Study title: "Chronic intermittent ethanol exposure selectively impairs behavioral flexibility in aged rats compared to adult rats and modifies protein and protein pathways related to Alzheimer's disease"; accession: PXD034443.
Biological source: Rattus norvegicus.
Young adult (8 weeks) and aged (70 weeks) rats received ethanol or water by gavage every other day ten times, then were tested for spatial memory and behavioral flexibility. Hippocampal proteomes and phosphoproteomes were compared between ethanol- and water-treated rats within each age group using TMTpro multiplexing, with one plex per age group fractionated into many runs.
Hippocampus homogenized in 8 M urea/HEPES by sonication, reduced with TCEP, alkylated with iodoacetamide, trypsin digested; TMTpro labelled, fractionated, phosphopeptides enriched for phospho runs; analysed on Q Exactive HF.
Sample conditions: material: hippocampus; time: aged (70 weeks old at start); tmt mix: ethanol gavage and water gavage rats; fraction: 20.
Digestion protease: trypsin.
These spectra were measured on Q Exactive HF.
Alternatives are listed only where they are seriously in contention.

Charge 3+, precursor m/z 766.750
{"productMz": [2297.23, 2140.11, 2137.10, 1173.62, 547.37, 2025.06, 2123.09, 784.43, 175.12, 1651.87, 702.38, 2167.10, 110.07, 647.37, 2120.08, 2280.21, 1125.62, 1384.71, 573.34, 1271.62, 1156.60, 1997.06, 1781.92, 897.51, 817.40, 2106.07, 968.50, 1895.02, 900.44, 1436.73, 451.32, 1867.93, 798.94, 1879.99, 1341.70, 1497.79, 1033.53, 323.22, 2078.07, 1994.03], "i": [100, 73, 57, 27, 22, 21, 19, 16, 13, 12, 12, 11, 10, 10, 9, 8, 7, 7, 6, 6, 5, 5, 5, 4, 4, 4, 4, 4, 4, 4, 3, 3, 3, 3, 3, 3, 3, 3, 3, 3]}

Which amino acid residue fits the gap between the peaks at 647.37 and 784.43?
A gap of 137.06 fits histidine (H), residue mass 137.06.

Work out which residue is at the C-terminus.
R = arginine.

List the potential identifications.
[TMTpro]-NVEHIIDSLRDEGIEVR
Est. probability: 0.99
Not ruled out: n/a

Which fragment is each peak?
110.07 is immonium H, 175.12 is y1, 573.34 is y5, 647.37 is b3, 702.38 is y6, 784.43 is b4, 798.94 is b11++, 817.40 is y7, 897.51 is b5, 1125.62 is b7, 1156.60 is y10-NH3, 1173.62 is y10, 1271.62 is y11-NH3, 1384.71 is y12-NH3, 1497.79 is y13-NH3, 1651.87 is y14, 1879.99 is y16, 1997.06 is a15, 2025.06 is b15

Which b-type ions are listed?
b3, b4, b5, b7, b11 and b15.

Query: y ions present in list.
y1, y5, y6, y7, y10, y14 and y16.

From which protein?
NAD kinase 2, mitochondrial (Nadk2, Q1HCL7), residues 104 to 120.

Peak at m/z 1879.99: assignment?
For m/z 1879.99, the assignment is y16: the last 16 residues (VEHIIDSLRDEGIEVR), charge 1+.